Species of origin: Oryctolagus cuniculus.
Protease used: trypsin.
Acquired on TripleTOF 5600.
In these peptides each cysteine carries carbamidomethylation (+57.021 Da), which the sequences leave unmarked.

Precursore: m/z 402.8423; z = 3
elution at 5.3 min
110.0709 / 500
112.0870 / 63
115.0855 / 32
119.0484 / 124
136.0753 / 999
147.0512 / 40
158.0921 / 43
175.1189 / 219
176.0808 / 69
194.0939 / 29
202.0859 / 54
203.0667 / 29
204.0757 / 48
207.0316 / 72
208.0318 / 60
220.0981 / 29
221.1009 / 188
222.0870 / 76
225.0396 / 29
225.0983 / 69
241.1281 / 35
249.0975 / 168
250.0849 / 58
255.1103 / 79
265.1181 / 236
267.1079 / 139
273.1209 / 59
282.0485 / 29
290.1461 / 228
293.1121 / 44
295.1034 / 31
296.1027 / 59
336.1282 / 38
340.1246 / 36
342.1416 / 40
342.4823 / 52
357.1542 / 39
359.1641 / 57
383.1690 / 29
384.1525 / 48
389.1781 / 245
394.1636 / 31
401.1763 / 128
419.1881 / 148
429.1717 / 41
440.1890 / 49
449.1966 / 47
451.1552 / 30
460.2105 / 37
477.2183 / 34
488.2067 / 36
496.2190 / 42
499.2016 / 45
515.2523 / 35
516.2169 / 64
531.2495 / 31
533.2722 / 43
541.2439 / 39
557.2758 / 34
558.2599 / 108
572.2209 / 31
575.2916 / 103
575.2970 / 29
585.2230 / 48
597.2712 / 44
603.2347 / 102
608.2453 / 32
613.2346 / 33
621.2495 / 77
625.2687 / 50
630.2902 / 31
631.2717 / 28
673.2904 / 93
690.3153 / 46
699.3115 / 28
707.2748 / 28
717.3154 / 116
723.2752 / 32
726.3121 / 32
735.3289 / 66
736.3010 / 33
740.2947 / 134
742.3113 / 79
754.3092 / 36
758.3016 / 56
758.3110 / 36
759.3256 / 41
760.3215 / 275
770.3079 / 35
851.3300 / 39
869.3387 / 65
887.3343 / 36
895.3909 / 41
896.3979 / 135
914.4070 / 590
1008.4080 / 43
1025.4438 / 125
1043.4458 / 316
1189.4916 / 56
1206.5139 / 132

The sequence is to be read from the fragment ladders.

The precursor appears at m/z 402.8423 with charge 3+; its neutral mass is 1205.505 Da.

Reading the y ions from the C-terminus, with water plus a proton (19.018) as the start:
y1 175.1189: +156.1011 = R
y2 290.1461: +115.0272 = D
y3 419.1881: +129.0420 = E
y4 575.2916: +156.1035 = R
y5 690.3153: +115.0237 = D
y7 914.4070: +224.0917 = a gap that fits H + S (order open)
y8 1043.4458: +129.0388 = E
Last y ion to MH+: 163.07 = Y

Together the steps give YE<gap 224.0917>DREDR, with each open stretch written as its mass.

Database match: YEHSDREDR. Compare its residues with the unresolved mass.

224.0917 Da is HS, whose residues add up to 224.091.
The peptide's calculated mass is 1205.506 Da.

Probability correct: 0.99
Ion assignments: 175.1189 [y1 +R], 290.1461 [y2 +D], 419.1881 [y3 +E], 575.2916 [y4 +R], 690.3153 [y5 +D], 389.1781 [y6 2+ +S], 914.4070 [y7 +H], 1043.4458 [y8 +E], 293.1121 [b2 +YE], 158.0921 [y1-NH3], 273.1209 [y2-NH3], 401.1763 [y3-H2O], 557.2758 [y4-H2O], 558.2599 [y4-NH3], 673.2904 [y5-NH3], 760.3215 [y6-NH3], 896.3979 [y7-H2O], 449.1966 [y7-NH3 2+], 1025.4438 [y8-H2O], 265.1181 [a2], 1206.5139 [precursor], 203.0667 [internal SD], 225.0983 [internal HS], 249.0975 [internal EH-H2O], 267.1079 [internal EH], 340.1246 [internal HSD], 359.1641 [internal SDR], 488.2067 [internal SDRE], 110.0709 [imm H], 112.0870 [imm R-NH3], 136.0753 [imm Y]